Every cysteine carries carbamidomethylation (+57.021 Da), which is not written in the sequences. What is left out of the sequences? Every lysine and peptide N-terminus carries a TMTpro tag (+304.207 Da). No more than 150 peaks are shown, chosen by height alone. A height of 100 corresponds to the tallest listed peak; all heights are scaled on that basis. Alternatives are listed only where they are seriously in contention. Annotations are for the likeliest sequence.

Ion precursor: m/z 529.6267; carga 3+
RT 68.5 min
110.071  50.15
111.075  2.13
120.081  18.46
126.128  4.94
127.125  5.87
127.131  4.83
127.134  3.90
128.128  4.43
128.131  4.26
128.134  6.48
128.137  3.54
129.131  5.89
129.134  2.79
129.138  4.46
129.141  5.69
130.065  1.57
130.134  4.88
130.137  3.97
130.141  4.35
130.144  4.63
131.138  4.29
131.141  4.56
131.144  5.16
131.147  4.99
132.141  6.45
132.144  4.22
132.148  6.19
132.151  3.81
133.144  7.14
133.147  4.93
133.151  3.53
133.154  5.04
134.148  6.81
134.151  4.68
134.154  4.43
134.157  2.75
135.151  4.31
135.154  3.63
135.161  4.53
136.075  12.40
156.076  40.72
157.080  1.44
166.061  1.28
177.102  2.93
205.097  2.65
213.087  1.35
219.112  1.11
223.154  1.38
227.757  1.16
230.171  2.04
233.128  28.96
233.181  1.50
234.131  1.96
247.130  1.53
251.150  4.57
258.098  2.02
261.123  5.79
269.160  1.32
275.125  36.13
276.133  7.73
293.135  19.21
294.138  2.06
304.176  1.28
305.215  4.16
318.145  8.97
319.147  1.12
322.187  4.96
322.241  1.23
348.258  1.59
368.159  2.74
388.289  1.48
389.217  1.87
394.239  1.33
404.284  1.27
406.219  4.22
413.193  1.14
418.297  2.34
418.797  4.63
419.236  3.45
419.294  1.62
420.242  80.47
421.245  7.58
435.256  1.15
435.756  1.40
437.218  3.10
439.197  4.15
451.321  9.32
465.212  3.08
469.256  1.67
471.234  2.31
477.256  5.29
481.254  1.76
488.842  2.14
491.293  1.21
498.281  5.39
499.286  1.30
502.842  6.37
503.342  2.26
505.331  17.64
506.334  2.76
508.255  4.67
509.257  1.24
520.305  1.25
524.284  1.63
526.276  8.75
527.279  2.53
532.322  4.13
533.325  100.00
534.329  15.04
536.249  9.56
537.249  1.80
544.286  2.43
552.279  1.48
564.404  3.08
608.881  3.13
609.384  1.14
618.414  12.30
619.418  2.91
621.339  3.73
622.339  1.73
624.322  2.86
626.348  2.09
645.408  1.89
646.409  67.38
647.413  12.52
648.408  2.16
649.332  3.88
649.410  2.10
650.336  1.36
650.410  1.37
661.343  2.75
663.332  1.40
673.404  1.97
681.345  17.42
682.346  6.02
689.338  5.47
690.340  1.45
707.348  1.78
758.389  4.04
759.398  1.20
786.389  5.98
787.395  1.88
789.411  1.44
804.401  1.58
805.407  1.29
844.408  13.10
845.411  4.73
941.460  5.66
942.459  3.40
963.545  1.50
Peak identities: 110.071 is immonium H, 111.075 is immonium H+i, 120.081 is immonium F, 126.128 is reporter ion, 127.125 is reporter ion, 127.131 is reporter ion, 127.134 is reporter ion, 128.128 is reporter ion, 128.131 is reporter ion, 128.134 is reporter ion, 128.137 is reporter ion, 129.131 is reporter ion, 129.134 is reporter ion, 129.138 is reporter ion, 129.141 is reporter ion, 130.134 is reporter ion, 130.137 is reporter ion, 130.141 is reporter ion, 130.144 is reporter ion, 131.138 is reporter ion, 131.141 is reporter ion, 131.144 is reporter ion, 131.147 is reporter ion, 132.141 is reporter ion, 132.144 is reporter ion, 132.148 is reporter ion, 132.151 is reporter ion, 133.144 is reporter ion, 133.147 is reporter ion, 133.151 is reporter ion, 133.154 is reporter ion, 134.148 is reporter ion, 134.151 is reporter ion, 134.154 is reporter ion, 134.157 is reporter ion, 135.151 is reporter ion, 135.154 is reporter ion, 135.161 is reporter ion, 136.075 is immonium Y, 156.076 is y1, 157.080 is y1+i, 177.102 is int. GF-28, 205.097 is int. GF, 219.112 is int. FA, 223.154 is int. IH-28, 233.128 is int. PY-28, 234.131 is int. PY-28+i, 251.150 is int. IH, 261.123 is int. PY, 275.125 is y2-18, 276.133 is int. GFA, 293.135 is y2, 294.138 is y2+i, 305.215 is cleaved tag, 318.145 is int. PYG, 319.147 is int. PYG+i, 322.187 is int. AIH, 368.159 is int. YGF, 389.217 is int. GFAI, 406.219 is y3, 420.242 is b1, 421.245 is b1+i, 439.197 is int. YGFA, 465.212 is int. PYGF, 469.256 is int. FAIH, 471.234 is y8(2+), 477.256 is y4, 505.331 is a2, 506.334 is a2+i, 533.325 is b2, 534.329 is b2+i, 536.249 is int. PYGFA, 537.249 is int. PYGFA+i, 618.414 is a3, 619.418 is a3+i, 624.322 is y5, 646.409 is b3, 647.413 is b3+i, 649.332 is int. PYGFAI, 650.336 is int. PYGFAI+i, 681.345 is y6, 682.346 is y6+i, 844.408 is y7, 845.411 is y7+i, 941.460 is y8, 942.459 is y8+i, 963.545 is b6
Top candidate: DLLPYGFAIHH
Est. probability: 99%
Modified residues: only the fixed ones
Formula: C70[13C]7H112N16[15N]2O18
Cleavages seen: 10 of 10
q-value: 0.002
Protein match: U5 small nuclear ribonucleoprotein 200 kDa helicase (SNRNP200, O75643)
Neutral mass: 1585.858 Da
Cleavage: one end was not made by the enzyme

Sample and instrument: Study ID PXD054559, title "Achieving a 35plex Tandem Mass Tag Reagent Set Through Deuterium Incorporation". The analysed material came from Homo sapiens. The protease used was trypsin. Fragmentation was done with HCD.